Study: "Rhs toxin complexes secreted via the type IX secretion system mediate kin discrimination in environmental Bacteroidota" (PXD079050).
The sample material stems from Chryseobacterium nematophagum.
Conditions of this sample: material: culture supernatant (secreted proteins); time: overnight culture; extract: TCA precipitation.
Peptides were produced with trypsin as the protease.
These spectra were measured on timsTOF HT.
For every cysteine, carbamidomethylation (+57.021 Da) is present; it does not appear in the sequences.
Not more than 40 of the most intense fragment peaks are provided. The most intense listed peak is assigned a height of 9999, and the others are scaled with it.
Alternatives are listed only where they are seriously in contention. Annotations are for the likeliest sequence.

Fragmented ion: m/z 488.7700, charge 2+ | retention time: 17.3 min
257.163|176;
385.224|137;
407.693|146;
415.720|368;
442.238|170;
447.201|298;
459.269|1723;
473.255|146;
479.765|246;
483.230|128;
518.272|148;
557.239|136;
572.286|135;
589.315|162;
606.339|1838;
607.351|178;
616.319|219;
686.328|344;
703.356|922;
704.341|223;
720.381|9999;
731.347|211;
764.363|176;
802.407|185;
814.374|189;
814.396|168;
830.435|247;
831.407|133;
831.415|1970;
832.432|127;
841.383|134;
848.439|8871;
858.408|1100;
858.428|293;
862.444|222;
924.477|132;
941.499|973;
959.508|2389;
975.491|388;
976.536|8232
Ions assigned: 459.269 y4+, 606.339 y5+ +F, 720.381 y6+ +N, 848.439 y7+ +Q, 257.163 b2+ +KQ, 518.272 b4+ +NF, 703.356 b6+ +GQ, 385.224 y3-NH3+, 442.238 y4-NH3+, 589.315 y5-NH3+, 831.407 y7-NH3+, 686.328 b6-NH3+, 479.765 precursor-H2O++, 976.536 precursor+, 447.201 internal-QNFG
Shortlist:
1. KQNFGQVR (confidence 0.99)
Modifications: none
Precursor error: +0.4 ppm
Matched intensity: 76%
Bonds covered: 5 of 7
Measured neutral mass: 975.525 Da
Order not fixed by the main ion series: G5-Q6, V7-R8